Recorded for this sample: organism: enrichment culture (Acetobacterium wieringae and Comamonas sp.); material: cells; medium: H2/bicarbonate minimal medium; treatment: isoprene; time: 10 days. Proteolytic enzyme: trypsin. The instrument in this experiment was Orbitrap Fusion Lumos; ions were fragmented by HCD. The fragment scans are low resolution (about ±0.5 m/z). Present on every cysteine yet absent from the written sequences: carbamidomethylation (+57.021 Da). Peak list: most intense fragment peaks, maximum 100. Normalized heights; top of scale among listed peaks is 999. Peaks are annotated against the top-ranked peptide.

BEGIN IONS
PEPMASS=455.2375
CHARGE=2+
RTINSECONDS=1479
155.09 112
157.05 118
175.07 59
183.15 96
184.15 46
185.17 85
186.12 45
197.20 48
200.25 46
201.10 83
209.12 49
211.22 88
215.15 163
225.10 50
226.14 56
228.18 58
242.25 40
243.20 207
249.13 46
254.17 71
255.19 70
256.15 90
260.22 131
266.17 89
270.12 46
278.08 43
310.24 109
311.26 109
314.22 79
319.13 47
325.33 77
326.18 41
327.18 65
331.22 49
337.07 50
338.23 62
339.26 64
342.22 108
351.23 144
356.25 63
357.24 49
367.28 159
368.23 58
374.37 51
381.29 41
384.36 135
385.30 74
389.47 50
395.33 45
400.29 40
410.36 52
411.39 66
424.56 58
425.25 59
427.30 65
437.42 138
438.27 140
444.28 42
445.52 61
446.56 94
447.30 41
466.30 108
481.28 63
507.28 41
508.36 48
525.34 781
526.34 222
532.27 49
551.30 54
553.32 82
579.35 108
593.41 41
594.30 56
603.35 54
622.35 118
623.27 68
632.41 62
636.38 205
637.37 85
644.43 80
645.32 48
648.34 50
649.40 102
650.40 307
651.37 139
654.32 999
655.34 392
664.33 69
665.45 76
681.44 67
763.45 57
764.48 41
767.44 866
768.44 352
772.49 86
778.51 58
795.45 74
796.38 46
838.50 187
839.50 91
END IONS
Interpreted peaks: 228.18 is a3, 256.15 is b3, 310.24 is y2, 367.28 is y3, 368.23 is y3 iso1, 384.36 is y7++, 438.27 is b5-H2O, 446.56 is p-H2O++, 507.28 is y5-H2O, 525.34 is y5, 526.34 is y5 iso1, 636.38 is y6-H2O, 654.32 is y6, 655.34 is y6 iso1, 763.45 is b8, 767.44 is y7, 768.44 is y7 iso1, 838.50 is y8, 839.50 is y8 iso1
Match: AALEASGYK
Probability: 0.99
Other candidates: none
Elemental formula: C40H64N10O14; Monoisotopic mass: 908.4603 Da; Matched intensity: 46%; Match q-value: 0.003; Neutral mass: 908.460 Da